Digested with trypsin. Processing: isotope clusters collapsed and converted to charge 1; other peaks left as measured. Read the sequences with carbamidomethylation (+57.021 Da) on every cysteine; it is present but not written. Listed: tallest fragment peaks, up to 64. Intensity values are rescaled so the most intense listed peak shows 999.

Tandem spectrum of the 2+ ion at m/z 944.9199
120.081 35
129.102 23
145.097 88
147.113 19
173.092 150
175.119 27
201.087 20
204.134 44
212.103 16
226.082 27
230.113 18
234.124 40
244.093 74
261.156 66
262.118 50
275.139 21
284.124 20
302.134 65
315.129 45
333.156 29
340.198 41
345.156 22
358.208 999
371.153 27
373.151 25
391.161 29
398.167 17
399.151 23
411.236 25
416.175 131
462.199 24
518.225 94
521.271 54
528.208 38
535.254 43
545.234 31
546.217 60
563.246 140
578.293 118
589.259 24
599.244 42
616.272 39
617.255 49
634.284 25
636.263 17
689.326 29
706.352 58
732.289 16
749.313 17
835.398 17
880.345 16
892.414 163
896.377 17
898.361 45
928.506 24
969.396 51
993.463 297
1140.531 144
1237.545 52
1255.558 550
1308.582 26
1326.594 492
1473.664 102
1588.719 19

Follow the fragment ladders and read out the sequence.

The 2+ precursor ion, m/z 944.9199, has neutral mass 1887.825 Da.

Start at 19.018 (water plus a proton) and follow the y series from the C-terminus:
y1 147.113: +128.095 = K
y2 204.134: +57.021 = G
y3 261.156: +57.022 = G
y4 358.208: +97.052 = P
y5 521.271: +163.063 = Y
y6 578.293: +57.022 = G
y7 706.352: +128.059 = Q
y8 835.398: +129.046 = E
y9 892.414: +57.016 = G
y10 993.463: +101.049 = T
y11 1140.531: +147.068 = F
y12 1255.558: +115.027 = tentatively D
y13 1326.594: +71.036 = A
y14 1473.664: +147.070 = F
Step from the last y ion to MH+: 415.17 = a gap that this step does not resolve

Starting from a proton (1.007), the b series reads from the N-terminus:
b2 173.092: +172.085 = a gap, perhaps A + T
b3 302.134: +129.042 = E
b4 416.175: +114.041 = N
b5 563.246: +147.071 = F
b6 634.284: +71.038 = A
b7 749.313: +115.029 = tentatively D
b8 896.377: +147.064 = F

From these steps alone: [172.085 Da]ENFA[115.029 Da]FTGEQGYPGGK.

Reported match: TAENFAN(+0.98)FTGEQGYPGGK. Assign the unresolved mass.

- TA: calculated 172.085, observed 172.085
- N(+0.98): calculated 115.027, observed 115.029
Peptide mass: 1887.828 Da (calculated).

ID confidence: 0.99
Assigned peaks: 120.081 (immonium F), 129.102 (y1-H2O+), 145.097 (a2+), 147.113 (y1+), 173.092 (b2+), 201.087 (int. AE), 204.134 (y2+), 212.103 (int. PGG), 226.082 (int. EN-H2O), 234.124 (int. NF-CO), 244.093 (int. EN), 261.156 (y3+), 262.118 (int. NF), 284.124 (b3-H2O+), 302.134 (b3+), 315.129 (int. AEN), 333.156 (int. NFA), 340.198 (y4-H2O+), 358.208 (y4+), 373.151 (int. ENF-H2O), 391.161 (int. ENF), 398.167 (b4-H2O+), 399.151 (b4-NH3+), 416.175 (b4+), 462.199 (int. AENF), 521.271 (y5+), 535.254 (a5+), 545.234 (b5-H2O+), 546.217 (b5-NH3+), 563.246 (b5+), 578.293 (y6+), 616.272 (b6-H2O+), 617.255 (b6-NH3+), 634.284 (b6+), 689.326 (y7-NH3+), 706.352 (y7+), 732.289 (b7-NH3+), 749.313 (b7+), 835.398 (y8+), 892.414 (y9+), 896.377 (b8+), 993.463 (y10+), 1140.531 (y11+), 1237.545 (y12-H2O+), 1255.558 (y12+), 1308.582 (y13-H2O+), 1326.594 (y13+), 1473.664 (y14+)